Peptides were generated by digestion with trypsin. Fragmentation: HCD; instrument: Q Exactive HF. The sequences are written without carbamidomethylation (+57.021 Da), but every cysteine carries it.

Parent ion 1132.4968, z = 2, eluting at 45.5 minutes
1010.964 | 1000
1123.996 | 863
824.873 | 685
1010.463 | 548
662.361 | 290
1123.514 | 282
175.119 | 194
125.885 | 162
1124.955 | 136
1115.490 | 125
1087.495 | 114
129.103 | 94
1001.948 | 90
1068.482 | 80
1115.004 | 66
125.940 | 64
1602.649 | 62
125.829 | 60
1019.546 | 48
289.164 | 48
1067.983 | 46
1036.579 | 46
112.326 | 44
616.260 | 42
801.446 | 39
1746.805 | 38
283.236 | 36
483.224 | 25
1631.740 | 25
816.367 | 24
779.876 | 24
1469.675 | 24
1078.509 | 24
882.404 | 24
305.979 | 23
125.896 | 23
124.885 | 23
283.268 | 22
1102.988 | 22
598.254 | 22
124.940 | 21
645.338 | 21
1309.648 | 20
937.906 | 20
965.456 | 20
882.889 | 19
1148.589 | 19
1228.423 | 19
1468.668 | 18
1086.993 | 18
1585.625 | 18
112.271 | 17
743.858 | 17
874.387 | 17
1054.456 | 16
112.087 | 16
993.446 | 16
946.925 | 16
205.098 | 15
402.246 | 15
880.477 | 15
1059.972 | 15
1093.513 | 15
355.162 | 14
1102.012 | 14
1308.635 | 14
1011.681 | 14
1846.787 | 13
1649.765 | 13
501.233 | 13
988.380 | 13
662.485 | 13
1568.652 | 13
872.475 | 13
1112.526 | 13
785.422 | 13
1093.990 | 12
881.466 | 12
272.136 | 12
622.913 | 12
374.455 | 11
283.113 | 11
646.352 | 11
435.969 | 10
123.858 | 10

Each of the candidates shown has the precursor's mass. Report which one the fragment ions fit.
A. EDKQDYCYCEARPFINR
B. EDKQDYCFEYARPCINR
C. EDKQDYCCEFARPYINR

The answer is C. b and y ions matched: 8 for A, 8 for B and 12 for C.

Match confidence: 99%
Marked peaks:
1010.964 → y15++ M+1
1123.996 → p-NH3++
824.873 → y12++
1010.463 → y15++
662.361 → y5
175.119 → y1
1001.948 → y15-NH3++
1068.482 → y16++ M+1
1602.649 → b12
1019.546 → y8-NH3
289.164 → y2
1067.983 → y16++
1036.579 → y8
616.260 → b5
801.446 → y6-NH3
483.224 → b4-H2O
1631.740 → y12-NH3
816.367 → y12-NH3++
1469.675 → y11-NH3 M+1
598.254 → b5-H2O
645.338 → y5-NH3
1309.648 → y10-NH3 M+1
937.906 → y14-NH3++
1148.589 → y9-NH3
1228.423 → b9
1468.668 → y11-NH3
1585.625 → b12-NH3
112.087 → imm. R-NH3
402.246 → y3
355.162 → b3-H2O
1308.635 → y10-NH3
501.233 → b4
872.475 → y7-NH3
272.136 → y2-NH3